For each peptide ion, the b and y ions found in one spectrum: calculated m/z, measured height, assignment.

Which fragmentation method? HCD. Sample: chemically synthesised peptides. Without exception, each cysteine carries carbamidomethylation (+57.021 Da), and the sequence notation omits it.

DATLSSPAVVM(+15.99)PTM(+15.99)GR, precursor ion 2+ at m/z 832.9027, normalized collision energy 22
175.119	2	y1
187.071	1	b2
232.140	3	y2
288.119	21	b3
379.176	1	y3
401.203	17	b4
488.235	16	b5
545.773	27	y10^2
575.267	15	b6
577.276	39	y5
589.289	15	y11^2
632.805	7	y12^2
672.320	1	b7
689.347	11	y13^2
724.312	26	y6
739.871	8	y14^2
743.357	5	b8
823.380	37	y7
842.425	10	b9
922.448	12	y8
941.494	9	b10
993.486	5	y9
1088.529	11	b11
1090.538	100	y10
1177.570	28	y11
1264.602	23	y12

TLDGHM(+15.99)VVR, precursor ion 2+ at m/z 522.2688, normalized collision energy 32
175.119	25	y1
215.139	44	b2
274.187	10	y2
329.179	20	y5^2
330.166	12	b3
357.689	35	y6^2
373.256	16	y3
387.187	2	b4
415.203	73	y7^2
471.745	30	y8^2
520.291	26	y4
524.246	8	b5
657.350	13	y5
671.282	3	b6
714.372	33	y6
770.350	4	b7
829.398	100	y7
869.419	4	b8
942.483	3	y8

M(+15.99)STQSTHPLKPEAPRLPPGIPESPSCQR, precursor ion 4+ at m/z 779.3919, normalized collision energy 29
175.119	4	y1
235.075	18	b2
324.150	10	y5^2
336.122	2	b3
367.666	8	y6^2
463.208	1	y3
464.181	2	b4
480.714	100	y8^2
537.256	1	y9^2
550.240	5	y4
564.279	3	b10^2
647.293	29	y5
652.261	1	b6
662.819	2	y12^2
663.339	2	y18^3
681.354	2	b19^3
706.037	3	y19^3
719.049	6	b20^3
734.325	38	y6
776.083	8	y21^3
789.320	6	b7
794.414	2	b22^3
821.769	5	y22^3
845.938	5	y15^2
855.452	4	y23^3
855.776	2	b24^3
863.368	14	y7
881.457	6	y16^2
884.462	12	y24^3
884.786	17	b25^3
927.148	9	y25^3
945.978	1	y17^2
960.420	35	y8
960.831	16	y26^3
989.842	10	y27^3
994.505	38	y18^2
999.456	3	b9
1021.528	13	b19^2
1058.552	5	y19^2
1078.070	29	b20^2
1115.094	2	y20^2
1127.551	3	b10
1163.620	10	y21^2

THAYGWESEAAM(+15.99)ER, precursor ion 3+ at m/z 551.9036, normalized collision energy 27
175.119	6	y1
226.102	1	y3^2
239.114	15	b2
261.621	7	y4^2
297.139	12	y5^2
304.162	10	y2
310.151	12	b3
358.661	23	b6^2
361.661	2	y6^2
405.177	12	y7^2
423.182	12	b7^2
451.197	24	y3
466.698	8	b8^2
469.698	1	y8^2
473.214	10	b4
522.234	74	y4
530.236	22	b5
531.220	8	b9^2
562.737	1	y9^2
566.738	4	b10^2
591.248	1	y10^2
593.271	100	y5
602.257	1	b11^2
708.298	1	y12^2
716.315	55	b6
722.314	27	y6
809.346	47	y7
845.358	35	b7
932.390	9	b8
938.388	4	y8
1061.432	7	b9
1132.469	2	b10
1203.506	1	b11

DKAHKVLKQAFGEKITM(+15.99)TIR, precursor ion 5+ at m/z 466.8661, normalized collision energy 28
175.119	30	y1
226.616	7	b4^2
244.129	8	b2
288.203	13	y2
290.664	23	b5^2
307.527	4	b8^3
315.166	8	b3
319.171	10	y5^2
340.198	14	b6^2
350.214	19	b9^3
373.893	19	b10^3
389.251	22	y3
404.553	10	y10^3
422.915	13	b11^3
439.760	17	y7^2
452.225	21	b4
460.787	25	b8^2
504.281	20	y8^2
513.617	6	y13^3
524.817	12	b9^2
532.792	100	y9^2
536.286	13	y4
551.312	27	y14^3
560.335	14	b10^2
580.320	9	b5
584.334	42	y15^3
606.326	56	y10^2
627.033	12	y16^3
637.334	29	y5
641.845	43	y11^2
705.874	6	y12^2
726.902	6	b13^2
750.418	13	y6
769.922	5	y13^2
792.473	5	b7

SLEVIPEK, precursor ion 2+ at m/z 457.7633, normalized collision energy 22
147.113	2	y1
201.123	49	b2
243.650	1	y4^2
276.155	1	y2
330.166	13	b3
357.705	2	y6^2
373.208	39	y3
414.247	5	y7^2
429.234	7	b4
486.292	13	y4
542.318	2	b5
585.361	26	y5
639.371	1	b6
714.403	100	y6
768.414	1	b7
827.487	1	y7

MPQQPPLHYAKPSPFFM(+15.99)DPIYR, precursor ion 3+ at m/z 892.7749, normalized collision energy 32
175.119	12	y1
229.101	6	b2
357.159	22	b3
465.237	6	b8^2
485.218	19	b4
548.319	100	y4
582.287	8	b10^2
601.289	14	y9^2
663.346	3	y5
693.332	4	y11^2
757.379	3	y12^2
810.381	6	y6
957.450	8	y7
1048.027	4	y17^2
1096.553	25	y18^2
1104.518	4	y8
1201.571	9	y9
1385.656	21	y11
1513.751	4	y12
1584.788	5	y13